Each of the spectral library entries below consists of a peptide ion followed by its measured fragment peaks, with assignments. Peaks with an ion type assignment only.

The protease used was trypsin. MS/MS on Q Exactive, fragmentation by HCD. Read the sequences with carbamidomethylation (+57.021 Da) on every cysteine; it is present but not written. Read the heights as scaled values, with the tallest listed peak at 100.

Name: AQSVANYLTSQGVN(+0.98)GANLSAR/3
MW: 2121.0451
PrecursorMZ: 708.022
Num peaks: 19
175.119 24 y1
183.076 14 b2-NH3
186.087 16 int AN
198.088 6 int QS-H2O
200.103 20 b2
216.098 9 int QS
269.124 13 b3-H2O
273.119 10 int SQG
278.111 8 int NY
333.189 13 y3
368.193 9 b4-H2O
446.268 5 y4
560.311 7 y5
631.350 12 y6
688.368 50 y7
786.369 14 y8-NH3
803.400 100 y8
902.469 13 y9
959.488 38 y10
How sure: confident, 99%

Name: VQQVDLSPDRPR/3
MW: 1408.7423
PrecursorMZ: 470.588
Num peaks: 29
101.071 28 Imm-Q
112.087 16 Imm-R-NH3
158.092 13 y1-NH3
173.127 16 int LS-CO
175.119 67 y1
183.112 31 int LS-H2O
200.139 22 a2
201.123 28 int LS
211.107 32 b2-NH3
214.639 40 y3++
228.133 39 b2
272.171 21 y2
312.166 14 y5-NH3++
320.679 21 y5++
356.188 10 b3
364.194 20 y6++
420.736 100 y7++
428.271 32 y3
478.249 27 y8++
527.786 39 y9++
582.805 15 y10-H2O++
583.299 30 y10-NH3++
591.811 36 y10++
623.327 19 y5-NH3
640.351 15 y5
647.329 28 y11-NH3++
710.356 13 y6-NH3
938.466 13 y8-NH3
955.497 10 y8
How sure: confident, 99%

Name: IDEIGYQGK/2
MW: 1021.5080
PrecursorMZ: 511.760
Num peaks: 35
84.045 9 Imm-E-H2O
84.081 13 Imm-K-NH3
86.097 100 Imm-L/I
88.040 2 Imm-D
101.071 9 Imm-Q
102.055 7 Imm-E
129.102 19 y1-H2O
130.086 3 y1-NH3
136.075 13 Imm-Y
147.112 5 y1
187.107 2 y2-NH3
193.097 5 int GY-CO
201.123 14 a2
204.133 9 y2
215.139 4 int EI-CO
217.080 2 int DE-CO
221.092 4 int GY
229.118 22 b2
243.135 2 int EI
245.076 8 int DE
292.130 2 int YQ
314.181 7 y3-H2O
315.166 12 y3-NH3
332.192 11 y3
340.151 2 b3-H2O
349.150 4 int GYQ
358.160 9 b3
415.180 4 int DEIG
462.232 2 int IGYQ
495.255 5 y4
552.278 19 y5
665.363 8 y6
776.390 3 y7-H2O
794.397 5 y7
909.424 7 y8
How sure: confident, 99%